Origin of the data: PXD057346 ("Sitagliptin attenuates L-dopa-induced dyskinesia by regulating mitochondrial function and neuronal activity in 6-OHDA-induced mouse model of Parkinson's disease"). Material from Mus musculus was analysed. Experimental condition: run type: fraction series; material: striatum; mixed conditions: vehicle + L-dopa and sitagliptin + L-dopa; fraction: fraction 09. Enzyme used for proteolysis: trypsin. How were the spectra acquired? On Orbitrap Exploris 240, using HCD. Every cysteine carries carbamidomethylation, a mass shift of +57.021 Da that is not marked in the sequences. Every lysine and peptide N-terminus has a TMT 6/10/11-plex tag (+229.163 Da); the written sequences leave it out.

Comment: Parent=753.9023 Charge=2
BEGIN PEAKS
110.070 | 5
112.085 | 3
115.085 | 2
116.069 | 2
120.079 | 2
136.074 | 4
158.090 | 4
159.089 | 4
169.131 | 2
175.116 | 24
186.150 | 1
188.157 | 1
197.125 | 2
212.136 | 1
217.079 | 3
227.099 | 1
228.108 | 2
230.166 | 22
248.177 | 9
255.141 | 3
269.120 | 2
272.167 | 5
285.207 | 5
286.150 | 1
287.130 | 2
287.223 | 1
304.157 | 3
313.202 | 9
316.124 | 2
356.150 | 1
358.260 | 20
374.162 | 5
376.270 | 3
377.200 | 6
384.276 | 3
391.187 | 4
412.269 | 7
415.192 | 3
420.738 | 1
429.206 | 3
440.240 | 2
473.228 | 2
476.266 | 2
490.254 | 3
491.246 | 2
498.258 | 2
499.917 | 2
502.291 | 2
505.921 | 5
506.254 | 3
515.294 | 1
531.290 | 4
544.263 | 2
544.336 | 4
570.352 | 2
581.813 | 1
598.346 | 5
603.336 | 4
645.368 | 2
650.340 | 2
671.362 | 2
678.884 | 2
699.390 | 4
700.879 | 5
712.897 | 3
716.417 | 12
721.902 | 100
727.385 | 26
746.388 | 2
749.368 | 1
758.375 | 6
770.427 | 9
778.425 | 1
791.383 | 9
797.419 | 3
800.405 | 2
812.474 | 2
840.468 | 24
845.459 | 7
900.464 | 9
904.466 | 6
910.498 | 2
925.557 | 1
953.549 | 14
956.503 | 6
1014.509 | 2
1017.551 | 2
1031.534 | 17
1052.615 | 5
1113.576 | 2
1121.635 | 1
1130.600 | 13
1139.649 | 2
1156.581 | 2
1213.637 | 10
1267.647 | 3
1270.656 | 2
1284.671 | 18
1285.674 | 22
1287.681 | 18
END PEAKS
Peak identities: 175.12 is y1 | 304.16 is y2 | 391.19 is y3 | 490.25 is y4 | 603.34 is y5 | 716.42 is y6 | 845.46 is y7 | 1031.53 is y8 | 1130.60 is y9 | 377.20 is b1 | 476.27 is b2 | 791.38 is b4 | 904.47 is b5 | 1017.55 is b6 | 158.09 is y1-NH3 | 286.15 is y2-H2O | 287.13 is y2-NH3 | 374.16 is y3-NH3 | 473.23 is y4-NH3 | 699.39 is y6-NH3 | 1014.51 is y8-NH3 | 1113.58 is y9-NH3 | 412.27 is b2-CH4SO | 598.35 is b3-CH4SO | 727.39 is b4-CH4SO | 840.47 is b5-CH4SO | 953.55 is b6-CH4SO | 1052.62 is b7-CH4SO | 1139.65 is b8-CH4SO | 721.90 is p-CH4SO^2+ | 415.19 is VWE internal | 429.21 is WEI internal | 112.09 is immonium R-NH3 | 159.09 is immonium W | 230.17 is cleaved tag
What it could be:
#1 M(ox)VWEILVSER, 99%
Molecular formula: C65[13C]4H112N15[15N]O19S
Precursor error: -14.2 ppm
Explained intensity: 57%
Bond coverage: 9 of 9
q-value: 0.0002
Source protein: Transmembrane protein 132A (Tmem132a, Q922P8)
Observed mass: 1505.790 Da
Order not fixed by the main ion series: none